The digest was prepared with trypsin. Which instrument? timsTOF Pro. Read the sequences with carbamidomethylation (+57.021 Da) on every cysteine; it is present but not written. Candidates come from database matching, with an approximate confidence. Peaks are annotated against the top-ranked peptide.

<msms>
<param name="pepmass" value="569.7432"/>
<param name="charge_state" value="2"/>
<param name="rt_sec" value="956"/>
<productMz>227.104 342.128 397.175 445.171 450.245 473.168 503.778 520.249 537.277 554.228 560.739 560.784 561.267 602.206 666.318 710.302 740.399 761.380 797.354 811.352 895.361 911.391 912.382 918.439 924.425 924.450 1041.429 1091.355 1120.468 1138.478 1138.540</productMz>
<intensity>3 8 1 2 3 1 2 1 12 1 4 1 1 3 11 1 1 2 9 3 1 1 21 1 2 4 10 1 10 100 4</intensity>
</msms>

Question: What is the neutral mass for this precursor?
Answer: A neutral mass of 1137.472 Da follows from (m/z − 1.00728) × 2.

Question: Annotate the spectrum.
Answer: 1138.478: precursor, 912.382: y7, 537.277: y4, 666.318: y5, 1041.429: y8, 797.354: y6, 342.128: b3, 560.739: precursor-18^2, 450.245: y3, 227.104: b2, 602.206: b5, 445.171: a4, 473.168: b4, 520.249: y4-17, 895.361: y7-17

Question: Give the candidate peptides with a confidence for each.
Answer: PEDMESFQR
Posterior probability: 99%

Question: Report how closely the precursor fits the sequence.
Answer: Referenced to the computed m/z of 569.7453, the error is -3.7 ppm.